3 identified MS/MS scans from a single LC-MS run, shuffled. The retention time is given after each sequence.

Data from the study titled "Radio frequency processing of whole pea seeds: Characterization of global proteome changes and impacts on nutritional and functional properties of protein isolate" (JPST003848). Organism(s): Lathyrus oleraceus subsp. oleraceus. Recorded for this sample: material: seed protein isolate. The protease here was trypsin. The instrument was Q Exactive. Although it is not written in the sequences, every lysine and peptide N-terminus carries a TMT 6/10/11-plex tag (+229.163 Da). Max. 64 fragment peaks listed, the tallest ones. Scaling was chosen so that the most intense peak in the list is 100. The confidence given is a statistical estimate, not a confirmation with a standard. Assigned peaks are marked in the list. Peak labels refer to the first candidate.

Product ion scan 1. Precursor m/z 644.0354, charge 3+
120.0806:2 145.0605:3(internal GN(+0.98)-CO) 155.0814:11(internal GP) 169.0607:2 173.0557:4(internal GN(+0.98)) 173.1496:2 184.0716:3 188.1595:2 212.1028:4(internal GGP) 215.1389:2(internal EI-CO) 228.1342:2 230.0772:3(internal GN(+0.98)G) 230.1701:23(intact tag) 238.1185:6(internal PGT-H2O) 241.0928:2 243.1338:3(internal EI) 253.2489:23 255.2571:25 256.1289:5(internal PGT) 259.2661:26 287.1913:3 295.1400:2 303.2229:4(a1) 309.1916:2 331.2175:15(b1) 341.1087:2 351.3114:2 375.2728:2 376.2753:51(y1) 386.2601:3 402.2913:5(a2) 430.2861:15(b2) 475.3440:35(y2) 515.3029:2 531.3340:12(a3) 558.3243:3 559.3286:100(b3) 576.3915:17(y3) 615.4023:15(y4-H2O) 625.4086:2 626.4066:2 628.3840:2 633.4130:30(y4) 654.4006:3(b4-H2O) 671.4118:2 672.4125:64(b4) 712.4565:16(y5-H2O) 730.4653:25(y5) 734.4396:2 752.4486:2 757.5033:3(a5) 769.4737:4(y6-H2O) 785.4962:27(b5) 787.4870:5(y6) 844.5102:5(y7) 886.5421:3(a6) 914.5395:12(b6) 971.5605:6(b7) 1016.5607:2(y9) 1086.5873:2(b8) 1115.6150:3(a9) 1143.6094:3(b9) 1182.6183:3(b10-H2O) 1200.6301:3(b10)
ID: TVEILEGN(+0.98)GGPGTVK (99%)
Eluted at 57.9 min

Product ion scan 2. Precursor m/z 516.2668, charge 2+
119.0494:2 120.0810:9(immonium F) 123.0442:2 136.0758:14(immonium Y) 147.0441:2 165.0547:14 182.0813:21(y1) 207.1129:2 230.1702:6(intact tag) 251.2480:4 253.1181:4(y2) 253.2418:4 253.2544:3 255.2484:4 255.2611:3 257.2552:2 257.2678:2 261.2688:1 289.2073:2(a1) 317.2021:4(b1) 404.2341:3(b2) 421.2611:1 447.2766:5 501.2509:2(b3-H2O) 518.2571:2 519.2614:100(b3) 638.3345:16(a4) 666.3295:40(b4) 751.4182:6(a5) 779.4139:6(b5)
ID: SSDFLAY (99%)
Eluted at 60.2 min

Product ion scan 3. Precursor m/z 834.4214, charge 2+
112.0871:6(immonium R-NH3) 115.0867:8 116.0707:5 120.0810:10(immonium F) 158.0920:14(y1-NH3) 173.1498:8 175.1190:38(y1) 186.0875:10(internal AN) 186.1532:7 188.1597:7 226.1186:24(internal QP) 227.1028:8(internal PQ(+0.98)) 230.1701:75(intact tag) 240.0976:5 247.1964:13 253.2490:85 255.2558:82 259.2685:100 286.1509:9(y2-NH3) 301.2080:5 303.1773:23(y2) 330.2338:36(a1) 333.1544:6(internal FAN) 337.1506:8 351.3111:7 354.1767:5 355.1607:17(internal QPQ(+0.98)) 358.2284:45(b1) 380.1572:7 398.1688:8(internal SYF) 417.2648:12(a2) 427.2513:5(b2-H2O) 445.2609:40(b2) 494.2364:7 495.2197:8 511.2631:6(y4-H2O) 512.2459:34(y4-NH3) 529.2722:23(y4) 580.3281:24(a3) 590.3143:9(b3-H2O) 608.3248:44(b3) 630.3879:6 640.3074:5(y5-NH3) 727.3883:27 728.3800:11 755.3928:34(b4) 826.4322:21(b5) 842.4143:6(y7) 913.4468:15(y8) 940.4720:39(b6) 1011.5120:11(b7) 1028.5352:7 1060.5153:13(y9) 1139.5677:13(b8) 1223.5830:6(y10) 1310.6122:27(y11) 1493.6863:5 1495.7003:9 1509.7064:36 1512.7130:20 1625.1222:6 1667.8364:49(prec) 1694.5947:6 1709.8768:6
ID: QSYFANAQPQ(+0.98)QR (95%)
Eluted at 35.5 min